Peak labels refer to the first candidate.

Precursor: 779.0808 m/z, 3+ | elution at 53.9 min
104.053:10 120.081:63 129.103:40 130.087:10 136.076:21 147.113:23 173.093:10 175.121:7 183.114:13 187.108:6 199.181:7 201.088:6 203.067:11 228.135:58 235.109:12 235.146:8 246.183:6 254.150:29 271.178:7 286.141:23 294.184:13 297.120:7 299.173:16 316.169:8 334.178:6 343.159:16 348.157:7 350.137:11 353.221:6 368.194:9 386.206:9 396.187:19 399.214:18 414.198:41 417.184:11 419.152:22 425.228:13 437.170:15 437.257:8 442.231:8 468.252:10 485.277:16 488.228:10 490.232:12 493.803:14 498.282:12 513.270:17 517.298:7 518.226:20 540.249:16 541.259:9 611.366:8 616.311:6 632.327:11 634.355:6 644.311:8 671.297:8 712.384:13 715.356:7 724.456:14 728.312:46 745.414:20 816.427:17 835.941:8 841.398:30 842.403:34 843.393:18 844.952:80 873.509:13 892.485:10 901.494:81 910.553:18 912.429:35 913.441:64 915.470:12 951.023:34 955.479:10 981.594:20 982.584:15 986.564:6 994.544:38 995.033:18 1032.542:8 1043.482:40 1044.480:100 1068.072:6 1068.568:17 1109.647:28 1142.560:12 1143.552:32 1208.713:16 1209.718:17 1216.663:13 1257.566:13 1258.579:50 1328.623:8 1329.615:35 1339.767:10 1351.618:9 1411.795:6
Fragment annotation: none
Candidates: no reliable match
Neutral mass: 2334.221 Da

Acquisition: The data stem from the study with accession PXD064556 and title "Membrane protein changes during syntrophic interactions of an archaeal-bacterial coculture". Species listed for the study: Nitratidesulfovibrio vulgaris str. Hildenborough and Methanococcus maripaludis S2. Conditions of this sample: material: whole cells; medium: CCMA medium, anaerobic, 37 °C; time: stationary phase. Protease: trypsin. The peptide ions were fragmented by HCD; the mass spectrometer was Orbitrap Exploris 480.